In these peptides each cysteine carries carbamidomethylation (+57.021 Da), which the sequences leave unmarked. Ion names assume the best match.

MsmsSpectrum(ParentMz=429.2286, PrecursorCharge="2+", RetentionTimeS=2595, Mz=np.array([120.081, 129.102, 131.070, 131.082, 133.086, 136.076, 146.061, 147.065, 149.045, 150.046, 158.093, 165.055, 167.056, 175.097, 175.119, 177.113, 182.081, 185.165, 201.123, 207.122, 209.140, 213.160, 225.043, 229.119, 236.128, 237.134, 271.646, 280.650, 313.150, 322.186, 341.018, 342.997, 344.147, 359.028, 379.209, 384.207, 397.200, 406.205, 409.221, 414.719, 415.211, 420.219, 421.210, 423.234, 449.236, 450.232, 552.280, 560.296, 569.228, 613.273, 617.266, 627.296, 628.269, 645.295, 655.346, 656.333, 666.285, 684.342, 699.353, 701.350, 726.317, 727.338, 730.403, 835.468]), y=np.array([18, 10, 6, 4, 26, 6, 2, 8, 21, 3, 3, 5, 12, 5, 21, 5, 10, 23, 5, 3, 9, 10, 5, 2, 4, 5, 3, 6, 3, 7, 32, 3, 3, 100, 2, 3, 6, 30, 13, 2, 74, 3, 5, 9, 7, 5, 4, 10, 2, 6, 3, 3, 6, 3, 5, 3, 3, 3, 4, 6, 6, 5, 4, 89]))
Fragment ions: 175.119 y(1) +R; 322.186 y(2) +F; 409.221 y(3) +S; 645.295 y(5) +VD(+21.98); 213.160 b(2) +LV; 449.236 b(4) +VD(+21.98); 158.093 y(1)-NH3; 628.269 y(5)-NH3; 727.338 y(6)-NH3; 185.165 a(2); 420.219 precursor-H2O^2; 120.081 imm. F
Best match: LVVDSFR, carrying a sodium ion in place of a proton (+21.982 Da) at an undetermined site (weak)
Measured neutral mass: 856.443 Da

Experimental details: The study covers Lathyrus oleraceus and Aspergillus oryzae RIB40. Sample conditions: material: aqueous extract of colonized pea; time: 7 days; medium: whole yellow pea (solid-state fermentation). The digesting enzyme was trypsin. Instrument: Orbitrap Exploris 480.